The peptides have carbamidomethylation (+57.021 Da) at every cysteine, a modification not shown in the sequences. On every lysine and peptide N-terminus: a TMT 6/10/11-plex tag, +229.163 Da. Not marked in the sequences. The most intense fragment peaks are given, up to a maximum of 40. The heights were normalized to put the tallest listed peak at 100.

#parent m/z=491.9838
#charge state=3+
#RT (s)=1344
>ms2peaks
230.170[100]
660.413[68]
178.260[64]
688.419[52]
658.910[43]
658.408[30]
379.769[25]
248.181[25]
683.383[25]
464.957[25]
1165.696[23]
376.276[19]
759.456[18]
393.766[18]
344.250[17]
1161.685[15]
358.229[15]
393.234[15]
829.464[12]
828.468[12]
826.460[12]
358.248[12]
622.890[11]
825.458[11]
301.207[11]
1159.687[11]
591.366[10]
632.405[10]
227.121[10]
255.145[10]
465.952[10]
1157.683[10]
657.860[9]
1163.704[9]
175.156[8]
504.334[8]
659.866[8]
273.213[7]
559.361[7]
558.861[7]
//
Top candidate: QKAPSQK
Estimated probability: 0.99
Mods: only the fixed ones | Formula: C57[13C]12H119N14[15N]3O17 | Theoretical neutral mass: 1472.9283 Da
Fragment ions: whole tag = 230.170 | b1 = 358.229 | b2²⁺ = 358.248 | y1 = 376.276 | b3²⁺ = 393.766 | y2 = 504.334 | y6²⁺ = 558.861 | y6²⁺ 13C = 559.361 | y3 = 591.366 | y4 = 688.419 | y5 = 759.456

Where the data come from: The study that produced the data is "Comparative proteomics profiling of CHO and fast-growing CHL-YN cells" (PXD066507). The sample was obtained from Cricetulus griseus. Experimental condition: tmt channels: CHO-K1-IgG cells, CHL-YN-IgG cells, lung tissue (triplicates); fraction: 12. Peptides were generated by digestion with trypsin. MS/MS on Orbitrap Fusion Lumos, fragmentation by HCD.